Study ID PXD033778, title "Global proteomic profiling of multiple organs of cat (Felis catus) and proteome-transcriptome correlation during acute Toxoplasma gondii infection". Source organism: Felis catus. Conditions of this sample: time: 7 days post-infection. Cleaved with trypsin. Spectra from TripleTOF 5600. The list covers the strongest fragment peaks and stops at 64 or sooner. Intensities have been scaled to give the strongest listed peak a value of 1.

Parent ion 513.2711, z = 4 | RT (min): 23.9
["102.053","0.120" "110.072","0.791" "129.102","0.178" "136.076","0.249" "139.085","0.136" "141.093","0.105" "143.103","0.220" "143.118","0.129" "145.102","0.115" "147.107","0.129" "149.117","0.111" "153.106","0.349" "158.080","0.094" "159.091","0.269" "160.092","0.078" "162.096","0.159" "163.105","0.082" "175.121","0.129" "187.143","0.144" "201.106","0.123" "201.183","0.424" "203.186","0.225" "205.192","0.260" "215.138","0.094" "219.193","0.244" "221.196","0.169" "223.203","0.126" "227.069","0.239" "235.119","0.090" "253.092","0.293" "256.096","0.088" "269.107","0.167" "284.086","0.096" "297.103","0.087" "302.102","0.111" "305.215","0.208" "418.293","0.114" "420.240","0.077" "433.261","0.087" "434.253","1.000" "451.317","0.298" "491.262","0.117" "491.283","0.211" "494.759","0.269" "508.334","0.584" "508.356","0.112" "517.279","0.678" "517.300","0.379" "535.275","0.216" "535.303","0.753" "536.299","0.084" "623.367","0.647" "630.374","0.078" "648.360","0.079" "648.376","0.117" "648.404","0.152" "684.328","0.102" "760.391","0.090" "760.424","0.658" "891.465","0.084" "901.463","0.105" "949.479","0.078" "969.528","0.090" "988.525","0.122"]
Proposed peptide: (+304.21)-ETLEDGLPMHDGK(+304.21) (prob. 99%)
Mods: an iTRAQ 8-plex tag on the N-terminus and an iTRAQ 8-plex tag on K13
Precursor error: -5.3 ppm
Explained intensity: 48%
Organism: Felis catus
Order not fixed by the main ion series: E4-G6
Matched peaks:
434.253 → b1
110.072 → immonium H
535.303 → b2
760.424 → y4
623.367 → y3
508.334 → y2
517.300 → b2-H2O
451.317 → y1
253.092 → HD internal
494.759 → y6++
269.107 → MH internal
187.143 → TL-CO internal
988.525 → y6
102.053 → immonium E
648.376 → b3
215.138 → TL internal
891.465 → y5
630.374 → b3-H2O
949.479 → b6